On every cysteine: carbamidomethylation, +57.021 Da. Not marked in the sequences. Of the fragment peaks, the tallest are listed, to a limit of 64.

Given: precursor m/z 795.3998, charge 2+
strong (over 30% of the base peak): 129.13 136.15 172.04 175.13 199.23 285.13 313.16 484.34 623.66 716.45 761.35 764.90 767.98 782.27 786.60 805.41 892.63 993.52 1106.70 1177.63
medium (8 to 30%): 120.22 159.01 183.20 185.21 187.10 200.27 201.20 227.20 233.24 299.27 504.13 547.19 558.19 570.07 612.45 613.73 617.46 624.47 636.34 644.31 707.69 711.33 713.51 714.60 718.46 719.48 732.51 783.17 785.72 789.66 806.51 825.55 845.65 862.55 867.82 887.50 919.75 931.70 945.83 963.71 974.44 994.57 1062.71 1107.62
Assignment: [+43.0058]-QLQALTCDLESLR
Reliability: strong, 90%
Chemical formula: C65H112N20O24S
Precursor mass error: -1.8 ppm
Share of listed intensity explained: 30%
Bonds covered: 9 of 12
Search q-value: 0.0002
Source protein: Glial fibrillary acidic protein (Gfap, P03995)
Organism: Mus musculus
Precursor neutral mass: 1588.785 Da
Order taken from the database: L9-L12
Peak labels: 175.13: y_1+; 617.46: y_5+; 732.51: y_6+; 892.63: y_7+; 993.52: y_8+; 1106.70: y_9+; 1177.63: y_10+; 172.04: b_1+; 285.13: b_2+; 484.34: b_4+; 786.60: p-H2O++; 994.57: y_8+ isotope; 1107.62: y_9+ isotope

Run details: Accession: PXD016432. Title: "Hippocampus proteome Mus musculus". Taxonomy: Mus musculus. Proteolytic enzyme: trypsin. Run on Orbitrap Fusion ETD, fragmented with HCD. Low-resolution MS/MS; allow 0.5 m/z on fragment masses.